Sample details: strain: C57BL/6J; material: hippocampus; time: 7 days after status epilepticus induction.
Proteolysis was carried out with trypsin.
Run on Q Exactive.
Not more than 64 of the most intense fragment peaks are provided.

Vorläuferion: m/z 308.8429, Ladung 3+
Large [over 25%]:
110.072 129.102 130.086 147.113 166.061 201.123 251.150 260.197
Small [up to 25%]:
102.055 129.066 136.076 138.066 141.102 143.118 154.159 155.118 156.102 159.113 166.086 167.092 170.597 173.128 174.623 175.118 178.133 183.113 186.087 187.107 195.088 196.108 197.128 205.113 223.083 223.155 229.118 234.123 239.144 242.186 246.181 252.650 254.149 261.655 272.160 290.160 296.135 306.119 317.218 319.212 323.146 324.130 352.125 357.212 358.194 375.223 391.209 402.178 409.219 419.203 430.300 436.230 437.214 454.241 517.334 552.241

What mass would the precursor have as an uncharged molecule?
Taking the proton mass 1.00728 off the m/z and then multiplying by 3 gives 923.507 Da.

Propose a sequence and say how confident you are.
1. IHGEIDIK (prob. 99%)

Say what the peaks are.
147.113,y1 +K
260.197,y2 +I
375.223,y3 +D
251.150,b2 +IH
437.214,b4 +GE
129.102,y1-H2O
130.086,y1-NH3
242.186,y2-H2O
357.212,y3-H2O
358.194,y3-NH3
290.160,b3-H2O
419.203,b4-H2O
223.155,a2
409.219,a4
167.092,internal HG-CO
195.088,internal HG
201.123,internal ID-CO
229.118,internal ID
306.119,internal HGE-H2O
324.130,internal HGE
102.055,imm. E
110.072,imm. H

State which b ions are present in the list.
b2 and b4.

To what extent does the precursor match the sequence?
The computed m/z is 308.8432; the error is therefore -0.8 ppm.

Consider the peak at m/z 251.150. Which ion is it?
Assignment for m/z 251.150: b2, i.e. the first 2 residues (IH), charge 1+.